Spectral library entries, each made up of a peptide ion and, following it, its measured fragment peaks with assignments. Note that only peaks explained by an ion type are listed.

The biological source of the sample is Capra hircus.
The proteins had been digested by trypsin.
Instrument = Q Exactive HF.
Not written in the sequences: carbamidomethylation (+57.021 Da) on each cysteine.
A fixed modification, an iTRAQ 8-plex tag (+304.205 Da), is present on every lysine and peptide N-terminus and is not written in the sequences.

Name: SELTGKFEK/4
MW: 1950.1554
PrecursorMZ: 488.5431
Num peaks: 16
102.055 26 E immonium
305.208 35 cleaved tag
392.240 30 b(1)
451.314 58 y(1)
493.288 21 a(2)
503.271 16 b(2)-18
521.283 100 b(2)
562.350 11 y(2)-18
580.359 25 y(2)
591.374 10 internal TGK
606.371 9 a(3)
608.872 10 y(5)(2+)
612.870 9 b(6)(2+)
634.367 21 b(3)
659.394 7 y(6)(2+)
727.423 15 y(3)
Estimated probability: 0.99

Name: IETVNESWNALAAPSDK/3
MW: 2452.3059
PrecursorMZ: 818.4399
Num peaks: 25
158.092 7 internal NA-28
159.092 100 W immonium
185.128 9 internal AL
186.087 11 internal NA
244.093 11 internal NE
274.119 9 internal SW
301.129 12 internal WN
305.209 16 cleaved tag
375.716 20 y(4)(2+)
418.293 43 b(1)
451.314 34 y(1)
547.335 29 b(2)
566.340 11 y(2)
630.372 10 b(3)-18
648.384 25 b(3)
653.370 17 y(3)
729.443 9 b(4)-18
747.453 40 b(4)
750.426 71 y(4)
821.463 20 y(5)
861.492 27 b(5)
892.504 21 y(6)
990.539 32 b(6)
1059.559 38 b(7)-18
1077.569 43 b(7)
Estimated probability: 0.99

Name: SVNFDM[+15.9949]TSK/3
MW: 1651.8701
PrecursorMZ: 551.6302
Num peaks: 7
392.241 79 b(1)
463.315 17 a(2)
491.310 41 b(2)
538.350 62 y(2)
605.354 100 b(3)
639.399 21 y(3)
867.451 35 b(5)
Estimated probability: 0.99

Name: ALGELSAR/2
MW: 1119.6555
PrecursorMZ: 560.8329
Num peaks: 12
112.087 23 R-17 immonium
158.093 33 y(1)-17
175.119 100 y(1)
229.130 23 y(2)-17
300.157 22 internal LGE
305.210 19 cleaved tag
316.163 24 y(3)-17
333.189 16 y(3)
376.246 54 b(1)
446.271 60 y(4)
632.335 62 y(6)
745.423 64 y(7)
Estimated probability: 0.95